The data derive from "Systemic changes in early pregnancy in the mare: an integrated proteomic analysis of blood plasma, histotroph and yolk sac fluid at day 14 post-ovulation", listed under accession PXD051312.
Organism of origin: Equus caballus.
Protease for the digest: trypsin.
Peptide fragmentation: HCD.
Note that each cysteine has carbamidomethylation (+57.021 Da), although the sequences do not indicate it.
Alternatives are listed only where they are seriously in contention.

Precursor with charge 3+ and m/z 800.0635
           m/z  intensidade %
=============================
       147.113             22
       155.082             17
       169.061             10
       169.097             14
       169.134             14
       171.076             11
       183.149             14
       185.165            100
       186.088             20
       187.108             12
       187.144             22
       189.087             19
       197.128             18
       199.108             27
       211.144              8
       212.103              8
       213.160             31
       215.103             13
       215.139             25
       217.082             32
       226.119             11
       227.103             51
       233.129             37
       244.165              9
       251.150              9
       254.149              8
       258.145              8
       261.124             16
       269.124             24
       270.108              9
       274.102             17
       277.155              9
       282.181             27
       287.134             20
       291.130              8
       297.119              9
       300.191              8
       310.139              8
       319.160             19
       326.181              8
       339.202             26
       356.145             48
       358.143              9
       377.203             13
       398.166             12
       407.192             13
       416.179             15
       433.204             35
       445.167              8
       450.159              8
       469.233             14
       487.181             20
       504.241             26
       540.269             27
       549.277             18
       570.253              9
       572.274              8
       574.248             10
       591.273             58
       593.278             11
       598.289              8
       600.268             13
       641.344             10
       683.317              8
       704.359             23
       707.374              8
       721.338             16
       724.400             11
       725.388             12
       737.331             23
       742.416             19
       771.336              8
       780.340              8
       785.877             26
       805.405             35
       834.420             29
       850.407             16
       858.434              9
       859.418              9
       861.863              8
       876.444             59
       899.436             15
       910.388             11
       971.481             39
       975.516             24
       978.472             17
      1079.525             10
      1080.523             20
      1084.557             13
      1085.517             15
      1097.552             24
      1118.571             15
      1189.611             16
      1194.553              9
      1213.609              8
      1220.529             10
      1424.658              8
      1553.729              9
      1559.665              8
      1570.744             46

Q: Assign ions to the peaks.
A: 147.113 y1, 377.203 y3, 593.278 y5, 721.338 y6, 834.420 y7, 971.481 y8, 1084.557 y9, 1213.609 y10, 1570.744 y13, 785.877 y13^2, 213.160 b2, 300.191 b3, 258.145 y2-H2O, 1553.729 y13-NH3, 282.181 b3-H2O, 185.165 a2, 269.124 int GQT-H2O, 274.102 int SEG, 287.134 int GQT, 358.143 int PEM, 416.179 int EGQT, 600.268 int PEMEI, 737.331 int PEMEIH

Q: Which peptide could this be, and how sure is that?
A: LVSEGQTLPEMEIHLQTDTEK [very strong, 99%]